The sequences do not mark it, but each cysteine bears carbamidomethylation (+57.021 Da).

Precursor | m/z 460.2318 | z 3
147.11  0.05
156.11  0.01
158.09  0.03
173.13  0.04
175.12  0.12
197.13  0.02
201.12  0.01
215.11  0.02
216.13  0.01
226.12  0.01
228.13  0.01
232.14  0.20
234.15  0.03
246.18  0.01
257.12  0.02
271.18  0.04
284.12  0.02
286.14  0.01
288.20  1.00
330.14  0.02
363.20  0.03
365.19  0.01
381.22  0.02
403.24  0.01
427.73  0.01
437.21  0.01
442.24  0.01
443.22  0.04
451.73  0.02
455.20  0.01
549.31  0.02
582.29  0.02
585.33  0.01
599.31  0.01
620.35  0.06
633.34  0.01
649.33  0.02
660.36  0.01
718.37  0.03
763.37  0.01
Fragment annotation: 147.11 (y1+ +K), 246.18 (y2+ +V), 633.34 (y6+), 599.31 (b5+), 226.12 (b2-H2O+), 582.29 (b5-NH3+), 216.13 (a2+)
First choice: DKLQNM[Oxidation]GAQMVK
Confidence: tentative
Other contenders: DKLQNMGAQM[Oxidation]VK [tentative]
From protein: Chaperonin GroEL (groEL, Q1LQS4)
Position in protein: 64-75
Measured neutral mass: 1377.674 Da

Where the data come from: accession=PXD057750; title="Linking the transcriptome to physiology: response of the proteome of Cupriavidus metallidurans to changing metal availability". Biological source: Cupriavidus metallidurans CH34. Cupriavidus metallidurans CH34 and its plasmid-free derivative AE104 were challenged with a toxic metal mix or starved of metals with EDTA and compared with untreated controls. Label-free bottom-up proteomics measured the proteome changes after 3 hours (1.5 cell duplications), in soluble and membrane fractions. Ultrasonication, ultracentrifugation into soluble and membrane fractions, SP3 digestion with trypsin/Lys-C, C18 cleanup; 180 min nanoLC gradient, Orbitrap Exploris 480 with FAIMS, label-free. Experimental condition: medium: Tris-buffered mineral salt medium with sodium gluconate. The digestion used trypsin. Setup: Orbitrap Exploris 480, HCD.